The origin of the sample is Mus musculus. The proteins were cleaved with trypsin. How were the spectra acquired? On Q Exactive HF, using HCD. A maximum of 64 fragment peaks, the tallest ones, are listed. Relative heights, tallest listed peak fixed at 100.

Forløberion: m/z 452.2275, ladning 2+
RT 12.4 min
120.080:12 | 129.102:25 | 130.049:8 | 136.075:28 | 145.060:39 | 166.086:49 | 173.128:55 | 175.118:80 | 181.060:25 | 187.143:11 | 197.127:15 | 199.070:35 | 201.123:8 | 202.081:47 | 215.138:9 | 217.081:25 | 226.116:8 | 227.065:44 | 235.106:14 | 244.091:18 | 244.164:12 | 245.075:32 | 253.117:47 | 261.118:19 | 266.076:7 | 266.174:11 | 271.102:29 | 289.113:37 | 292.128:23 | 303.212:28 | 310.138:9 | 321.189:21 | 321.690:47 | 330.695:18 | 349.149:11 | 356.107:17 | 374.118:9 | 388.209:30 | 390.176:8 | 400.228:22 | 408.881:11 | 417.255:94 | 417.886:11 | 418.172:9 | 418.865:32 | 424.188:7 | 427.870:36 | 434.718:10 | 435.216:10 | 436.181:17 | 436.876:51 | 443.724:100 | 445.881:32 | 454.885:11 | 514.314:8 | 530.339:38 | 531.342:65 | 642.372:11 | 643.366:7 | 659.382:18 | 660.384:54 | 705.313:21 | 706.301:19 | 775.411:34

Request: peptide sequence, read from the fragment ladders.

The precursor at m/z 452.2275 with charge 2+ has a neutral mass of 902.440 Da.

In the y series, reading runs from the C-terminus and begins at water plus a proton (19.018):
y1 175.118: +156.100 = R
y2 303.212: +128.094 = K
y3 417.255: +114.043 = N
y4 530.339: +113.084 = L/I
y5 659.382: +129.043 = E
Final y -> MH+: 244.07 = perhaps D + E (order unknown)

The b ladder begins at 1.007 (a proton) and is read from the N-terminus:
b2 245.075: +244.068 = perhaps D + E (order unknown)
b3 374.118: +129.043 = E

These steps get as far as [244.068]ELNKR, leaving the gaps open. I and L are not distinguished.

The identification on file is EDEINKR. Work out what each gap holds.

- ED: calculated 244.070, observed 244.068
Its calculated mass is 902.446 Da, and the precursor gives 902.440.

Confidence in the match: 0.98
Ion assignments:
175.12	y1 +R
303.21	y2 +K
417.26	y3 +N
530.34	y4 +I
659.38	y5 +E
245.08	b2 +ED
374.12	b3 +E
400.23	y3-17
321.19	y5-18(2+)
227.07	b2-18
356.11	b3-18
217.08	a2